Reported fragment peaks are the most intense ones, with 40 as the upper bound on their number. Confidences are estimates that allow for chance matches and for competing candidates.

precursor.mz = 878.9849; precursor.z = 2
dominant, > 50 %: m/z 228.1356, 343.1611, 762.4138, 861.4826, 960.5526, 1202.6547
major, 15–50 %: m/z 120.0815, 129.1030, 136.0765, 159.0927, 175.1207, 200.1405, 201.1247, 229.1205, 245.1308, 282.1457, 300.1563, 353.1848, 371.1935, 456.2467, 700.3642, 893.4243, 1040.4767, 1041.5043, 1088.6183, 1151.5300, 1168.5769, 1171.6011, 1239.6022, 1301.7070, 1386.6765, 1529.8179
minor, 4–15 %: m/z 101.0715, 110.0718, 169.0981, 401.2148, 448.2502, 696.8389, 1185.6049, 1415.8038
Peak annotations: 101.0715 [imm(Q)], 175.1207 [y1], 200.1405 [a2], 201.1247 [internal LD-CO], 228.1356 [b2], 229.1205 [internal LD], 343.1611 [b3], 448.2502 [y4], 456.2467 [b4], 762.4138 [y7], 861.4826 [y8], 960.5526 [y9], 1088.6183 [y10], 1185.6049 [y11-NH3], 1202.6547 [y11], 1301.7070 [y12], 1529.8179 [y14]
Best hit: NLDLVNQVVSQVSSVR
Conf.: near certain
Precursor error: +4.2 ppm; Taxon: Saccharomyces cerevisiae; Measured neutral mass: 1755.955 Da; Order taken from the database: N1-L2, S10-V12, S13-V15

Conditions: The sample under study is from Saccharomyces cerevisiae. Sample details: material: mitochondria; genotype: wild type; method: Orbitrap Exploris 480, DDA positive mode. The proteins had been digested by trypsin. MS/MS fragmentation: HCD.